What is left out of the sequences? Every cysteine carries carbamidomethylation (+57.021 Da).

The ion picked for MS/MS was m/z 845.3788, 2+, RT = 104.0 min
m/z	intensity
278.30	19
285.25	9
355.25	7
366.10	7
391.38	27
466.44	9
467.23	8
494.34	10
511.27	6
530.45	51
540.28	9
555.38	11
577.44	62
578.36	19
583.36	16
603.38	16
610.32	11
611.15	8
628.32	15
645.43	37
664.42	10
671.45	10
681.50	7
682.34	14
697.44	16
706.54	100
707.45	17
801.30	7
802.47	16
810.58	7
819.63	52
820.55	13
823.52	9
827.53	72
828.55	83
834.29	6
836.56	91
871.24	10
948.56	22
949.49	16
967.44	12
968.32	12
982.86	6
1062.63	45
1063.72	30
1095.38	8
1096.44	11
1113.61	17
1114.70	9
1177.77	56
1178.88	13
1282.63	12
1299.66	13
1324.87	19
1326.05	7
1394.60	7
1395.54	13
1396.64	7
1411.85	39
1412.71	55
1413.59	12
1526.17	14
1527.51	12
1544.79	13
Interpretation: YDSFDNEIEWIMK (secure, 99%)
Elemental formula: C77H108N16O25S
Calculated monoisotopic mass: 1688.7392 Da
Precursor mass error: +2.3 ppm
Explained intensity: 62%
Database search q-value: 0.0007
Protein: Putative glutamine amidotransferase YLR126C (YLR126C, Q12288)
Position in protein: 78-90
Protein's organism: Saccharomyces cerevisiae
Peak assignments: 278.30 [y2], 391.38 [y3], 577.44 [y4], 706.54 [y5], 819.63 [y6], 948.56 [y7], 1062.63 [y8], 1177.77 [y9], 1324.87 [y10], 1411.85 [y11], 366.10 [b3], 628.32 [b5], 1113.61 [b9], 1299.66 [b10], 1412.71 [b11], 802.47 [y6-17], 697.44 [y11-18^2], 610.32 [b5-18], 967.44 [b8-17], 1282.63 [b10-17], 1394.60 [b11-18], 836.56 [parent-18^2], 578.36 [y4 iso1], 707.45 [y5 iso1], 820.55 [y6 iso1], 949.49 [y7 iso1], 1063.72 [y8 iso1], 1114.70 [b9 iso1], 1178.88 [y9 iso1], 1326.05 [y10 iso1], 1413.59 [b11 iso1]

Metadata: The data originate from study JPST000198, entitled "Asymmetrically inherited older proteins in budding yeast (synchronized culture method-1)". organism=Saccharomyces cerevisiae. Sample conditions: material: mother cells; treatment: alpha-factor synchronization; time: one cell cycle after G1 release; fraction: fraction 1. The proteins underwent trypsin digestion. Mass spectrometer used: LTQ Orbitrap. Fragment tolerance: 0.5 m/z.